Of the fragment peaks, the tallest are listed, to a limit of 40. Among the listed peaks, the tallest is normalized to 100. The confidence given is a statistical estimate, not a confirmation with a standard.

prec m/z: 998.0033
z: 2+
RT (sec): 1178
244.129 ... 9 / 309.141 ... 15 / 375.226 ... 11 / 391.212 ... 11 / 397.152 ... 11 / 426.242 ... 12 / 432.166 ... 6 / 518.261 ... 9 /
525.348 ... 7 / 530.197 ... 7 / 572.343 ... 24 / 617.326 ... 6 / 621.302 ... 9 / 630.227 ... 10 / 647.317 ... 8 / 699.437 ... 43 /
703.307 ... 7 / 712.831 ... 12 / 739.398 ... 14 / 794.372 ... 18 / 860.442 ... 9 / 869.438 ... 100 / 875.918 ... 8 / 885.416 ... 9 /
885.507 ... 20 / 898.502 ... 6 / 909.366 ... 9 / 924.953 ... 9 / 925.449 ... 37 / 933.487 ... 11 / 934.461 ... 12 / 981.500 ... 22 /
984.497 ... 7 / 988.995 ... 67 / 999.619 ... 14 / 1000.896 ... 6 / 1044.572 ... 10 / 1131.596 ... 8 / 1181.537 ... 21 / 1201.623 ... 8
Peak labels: 244.129 is int DK, 375.226 is y3, 518.261 is b4, 647.317 is b5-H2O, 699.437 is y6, 712.831 is b13 2+, 794.372 is b6, 860.442 is y16-H2O 2+, 869.438 is y16 2+, 885.507 is y8, 924.953 is b17 2+, 933.487 is y17 2+, 988.995 is prec-H2O 2+, 1181.537 is b11, 1201.623 is y12
Leading candidate: EKPYFEASTGADKPVEVK
Est. probability: 99%
Modified residues: none
Calculated mass: 1993.9997 Da
Intensity explained: 55%
Measured neutral mass: 1993.992 Da

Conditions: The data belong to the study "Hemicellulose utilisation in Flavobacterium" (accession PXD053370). The material is from Flavobacterium sp. F52. The sample: strain: DSM2064 (UW101); material: whole cells; medium: minimal A medium with xyloglucan. Protease: trypsin. The instrument used was Orbitrap Fusion.